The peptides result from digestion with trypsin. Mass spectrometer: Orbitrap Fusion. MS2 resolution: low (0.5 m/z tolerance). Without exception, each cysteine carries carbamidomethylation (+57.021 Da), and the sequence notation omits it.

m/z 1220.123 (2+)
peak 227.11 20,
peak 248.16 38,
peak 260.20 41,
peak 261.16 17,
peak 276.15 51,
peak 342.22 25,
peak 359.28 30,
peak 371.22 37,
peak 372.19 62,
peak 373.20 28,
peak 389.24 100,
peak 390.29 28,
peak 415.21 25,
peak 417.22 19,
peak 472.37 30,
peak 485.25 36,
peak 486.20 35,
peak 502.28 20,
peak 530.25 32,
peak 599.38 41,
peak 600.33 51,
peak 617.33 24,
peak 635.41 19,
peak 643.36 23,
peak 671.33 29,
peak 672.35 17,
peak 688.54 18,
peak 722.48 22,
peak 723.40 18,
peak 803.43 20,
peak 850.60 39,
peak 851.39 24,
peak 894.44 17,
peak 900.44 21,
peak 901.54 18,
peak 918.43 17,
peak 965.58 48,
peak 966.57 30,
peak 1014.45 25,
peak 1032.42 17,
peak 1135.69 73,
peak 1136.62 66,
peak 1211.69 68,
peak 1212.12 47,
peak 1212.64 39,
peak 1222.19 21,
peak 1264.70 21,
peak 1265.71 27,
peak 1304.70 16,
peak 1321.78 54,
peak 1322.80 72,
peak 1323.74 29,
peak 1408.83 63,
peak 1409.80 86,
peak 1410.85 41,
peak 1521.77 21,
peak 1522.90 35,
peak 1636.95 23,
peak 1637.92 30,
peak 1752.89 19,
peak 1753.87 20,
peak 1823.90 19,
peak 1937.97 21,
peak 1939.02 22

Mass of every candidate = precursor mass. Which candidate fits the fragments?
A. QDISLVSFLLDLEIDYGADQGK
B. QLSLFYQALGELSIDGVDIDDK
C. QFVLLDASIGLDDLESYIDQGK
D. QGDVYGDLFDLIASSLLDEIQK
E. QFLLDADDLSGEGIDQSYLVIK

E.

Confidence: 0.99
Ion assignments: 248.16 = a2; 260.20 = y2; 276.15 = b2; 342.22 = y3-NH3; 359.28 = y3; 371.22 = b3-H2O; 372.19 = b3-NH3; 389.24 = b3; 390.29 = b3 isotope; 472.37 = y4; 485.25 = b4-NH3; 502.28 = b4; 599.38 = b5-H2O; 600.33 = b5-NH3; 617.33 = b5; 635.41 = y5; 671.33 = b6-NH3; 688.54 = b6; 722.48 = y6; 803.43 = b7; 850.60 = y7; 900.44 = b8-H2O; 918.43 = b8; 965.58 = y8; 966.57 = y8 isotope; 1014.45 = b9-NH3; 1135.69 = y10; 1136.62 = y10 isotope; 1264.70 = y11; 1304.70 = b12 or y12-NH3; 1321.78 = y12; 1408.83 = y13; 1521.77 = y14; 1636.95 = y15; 1937.97 = y18; 1939.02 = y18 isotope